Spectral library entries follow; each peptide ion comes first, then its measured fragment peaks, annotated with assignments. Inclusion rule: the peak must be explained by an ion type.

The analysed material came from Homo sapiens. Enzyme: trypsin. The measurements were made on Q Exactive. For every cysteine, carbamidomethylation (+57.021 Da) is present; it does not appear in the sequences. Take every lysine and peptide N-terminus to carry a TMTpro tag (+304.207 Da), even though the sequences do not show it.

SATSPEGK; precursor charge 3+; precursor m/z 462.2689
305.211(959) <intact tag>
435.286(567) <a2>
451.318(2964) <y1>
508.341(10000) <y2>
536.336(584) <a3>
546.319(1580) <b3-H2O>
564.330(2878) <b3>
619.371(1233) <y3-H2O>
633.352(3474) <b4-H2O>
637.382(3171) <y3>
651.361(5864) <b4>
734.435(1074) <y4>
Confidence: firm, 99%

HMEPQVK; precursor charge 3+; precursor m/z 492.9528
305.216(860) <intact tag>
325.186(674) <int. PQV>
351.681(418) <b3++>
414.277(1103) <a1>
442.270(6987) <b1>
451.320(9194) <y1>
545.321(437) <a2>
550.388(8589) <y2>
573.313(2556) <b2>
661.419(1110) <y3-NH3>
674.359(906) <a3>
678.447(1680) <y3>
702.355(10000) <b3>
775.499(3132) <y4>
Confidence: firm, 99%